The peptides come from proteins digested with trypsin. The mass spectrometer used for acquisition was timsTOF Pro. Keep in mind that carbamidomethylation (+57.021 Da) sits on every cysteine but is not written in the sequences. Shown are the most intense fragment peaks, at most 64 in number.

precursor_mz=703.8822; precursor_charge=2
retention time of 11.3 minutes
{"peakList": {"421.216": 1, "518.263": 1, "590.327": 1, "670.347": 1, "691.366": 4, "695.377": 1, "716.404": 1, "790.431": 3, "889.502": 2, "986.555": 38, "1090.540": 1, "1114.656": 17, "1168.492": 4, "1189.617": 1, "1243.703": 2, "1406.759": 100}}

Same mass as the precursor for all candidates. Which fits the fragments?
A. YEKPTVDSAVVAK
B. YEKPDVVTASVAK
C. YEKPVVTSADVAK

C, peptide YEKPVVTSADVAK. Matched fragment ions of the b and y series: 8 for A, 8 for B and 11 for C.

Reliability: near certain
Fragment matches:
m/z 1406.759: parent+
m/z 986.555: y10+
m/z 1114.656: y11+
m/z 691.366: y7+
m/z 790.431: y8+
m/z 889.502: y9+
m/z 1243.703: y12+
m/z 590.327: y6+
m/z 1090.540: b10+
m/z 716.404: b6+
m/z 518.263: b4+
m/z 421.216: b3+
m/z 1189.617: b11+
m/z 695.377: parent-NH3++